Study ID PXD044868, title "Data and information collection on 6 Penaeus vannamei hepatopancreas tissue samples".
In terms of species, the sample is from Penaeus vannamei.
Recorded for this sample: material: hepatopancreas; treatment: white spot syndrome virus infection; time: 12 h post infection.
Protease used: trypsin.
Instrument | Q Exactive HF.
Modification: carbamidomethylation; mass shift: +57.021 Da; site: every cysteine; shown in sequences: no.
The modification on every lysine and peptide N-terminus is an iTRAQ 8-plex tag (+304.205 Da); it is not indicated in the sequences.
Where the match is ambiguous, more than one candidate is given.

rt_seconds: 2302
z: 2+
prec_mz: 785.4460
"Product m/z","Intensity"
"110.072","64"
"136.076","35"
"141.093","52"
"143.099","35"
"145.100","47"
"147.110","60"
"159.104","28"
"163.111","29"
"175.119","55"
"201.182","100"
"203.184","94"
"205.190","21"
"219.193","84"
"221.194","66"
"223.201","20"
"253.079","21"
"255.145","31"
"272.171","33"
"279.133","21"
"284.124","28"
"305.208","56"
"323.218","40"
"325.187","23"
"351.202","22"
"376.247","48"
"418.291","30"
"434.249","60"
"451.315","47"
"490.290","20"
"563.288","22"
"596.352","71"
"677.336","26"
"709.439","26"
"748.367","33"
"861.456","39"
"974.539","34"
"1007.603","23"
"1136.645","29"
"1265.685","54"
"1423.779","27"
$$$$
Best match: EENAIIPLNPR
Certainty: high, 99%
Mods: only the fixed ones
Formula: C62[13C]7H116N19[15N]O21
Monoisotopic mass: 1568.8829 Da
Mass error: -3.5 ppm
Intensity explained: 31%
Cleavages seen: 8 of 10
Protein match: Putative leucine-rich glioma-inactivated protein 1-like (C7M84_006289, A0A3R7MFS1)
Species: Penaeus vannamei
Neutral mass: 1568.877 Da
Residues the ladder does not order: P7-N9
Peak annotations:
ion	m/z
y1	175.119
y2	272.171
y5	596.352
y6	709.439
y9	1007.603
y10	1136.645
b1	434.249
b2	563.288
b3	677.336
b4	748.367
b5	861.456
b6	974.539
y2-NH3	255.145
internal PLN	325.187